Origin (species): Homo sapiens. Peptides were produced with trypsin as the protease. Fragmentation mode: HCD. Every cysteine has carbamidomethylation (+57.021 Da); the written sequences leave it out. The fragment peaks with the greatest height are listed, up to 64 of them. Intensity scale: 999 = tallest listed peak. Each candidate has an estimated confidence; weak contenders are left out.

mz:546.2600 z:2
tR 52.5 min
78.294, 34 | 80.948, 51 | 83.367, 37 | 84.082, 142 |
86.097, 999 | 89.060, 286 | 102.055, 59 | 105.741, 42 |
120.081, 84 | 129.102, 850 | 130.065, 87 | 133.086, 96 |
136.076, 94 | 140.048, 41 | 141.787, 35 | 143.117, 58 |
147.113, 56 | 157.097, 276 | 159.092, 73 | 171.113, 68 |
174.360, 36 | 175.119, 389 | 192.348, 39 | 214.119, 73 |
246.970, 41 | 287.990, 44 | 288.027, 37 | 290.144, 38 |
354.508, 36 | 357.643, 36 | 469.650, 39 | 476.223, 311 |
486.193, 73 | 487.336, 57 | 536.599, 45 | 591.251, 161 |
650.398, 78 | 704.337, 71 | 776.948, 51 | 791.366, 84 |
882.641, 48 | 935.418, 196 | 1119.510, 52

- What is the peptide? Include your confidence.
  [Carbamyl]-LGSSLDWDR (confidence 99%)

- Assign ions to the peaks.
  175.119 [y1], 290.144 [y2], 476.223 [y3], 591.251 [y4], 704.337 [y5], 791.366 [y6], 935.418 [y8], 157.097 [b1], 214.119 [b2], 129.102 [a1], 86.097 [immonium L/I], 159.092 [immonium W]

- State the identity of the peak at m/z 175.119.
  That peak, m/z 175.119, is y1: the last residue (R), charge 1+.